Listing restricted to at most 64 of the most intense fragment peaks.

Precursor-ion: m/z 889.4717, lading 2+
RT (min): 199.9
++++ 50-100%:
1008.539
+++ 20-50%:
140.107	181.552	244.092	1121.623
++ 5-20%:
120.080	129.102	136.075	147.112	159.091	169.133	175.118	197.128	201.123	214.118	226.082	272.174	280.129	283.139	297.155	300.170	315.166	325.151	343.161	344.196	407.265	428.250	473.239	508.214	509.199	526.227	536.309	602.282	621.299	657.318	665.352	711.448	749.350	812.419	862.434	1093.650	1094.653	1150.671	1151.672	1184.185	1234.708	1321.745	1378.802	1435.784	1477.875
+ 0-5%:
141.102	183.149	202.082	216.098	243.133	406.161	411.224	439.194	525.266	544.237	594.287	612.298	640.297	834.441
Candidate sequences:
* ENVNSLLPVFEEFLK (confidence 0.99)
Formula: C83H128N18O25 | Error: -0.5 ppm | Explained intensity: 65% | Backbone bonds with an ion: 11 of 14 | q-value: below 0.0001 | Organism: Homo sapiens | Measured neutral mass: 1776.929 Da | Residues whose order the peaks leave open: E1-N2, P8-V9, F13-L14
Fragment ions:
| m/z | ion |
|---|---|
| 120.080 | imm. F |
| 129.102 | y(1)-H2O |
| 147.112 | y(1) |
| 169.133 | int. PV-CO |
| 197.128 | int. PV |
| 201.123 | int. SL |
| 202.082 | int. NS |
| 214.118 | int. NV |
| 216.098 | a(2) |
| 226.082 | b(2)-H2O |
| 244.092 | b(2) |
| 315.166 | a(3) |
| 325.151 | b(3)-H2O |
| 343.161 | b(3) |
| 344.196 | int. PVF |
| 406.161 | int. FEE |
| 407.265 | y(3) |
| 428.250 | int. NSLL |
| 439.194 | b(4)-H2O |
| 473.239 | int. PVFE |
| 526.227 | b(5)-H2O |
| 536.309 | y(4) |
| 544.237 | b(5) |
| 602.282 | int. PVFEE |
| 640.297 | b(6)-NH3 |
| 657.318 | b(6) |
| 665.352 | y(5) |
| 749.350 | int. PVFEEF |
| 812.419 | y(6) |
| 1008.539 | y(8) |
| 1121.623 | y(9) |
| 1234.708 | y(10) |
| 1321.745 | y(11) |
| 1435.784 | y(12) |

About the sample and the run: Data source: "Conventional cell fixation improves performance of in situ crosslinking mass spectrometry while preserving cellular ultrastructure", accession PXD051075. The study covers Escherichia coli and Homo sapiens. Sample details: strain: A549; material: cells; treatment: 4% formaldehyde fixation; dose: 1 mM labeling reagent; time: 30 min labeling; medium: Ham's F-12K with 10% FBS. The protease here was trypsin. The measurements used Orbitrap Eclipse as the mass spectrometer and HCD for fragmentation.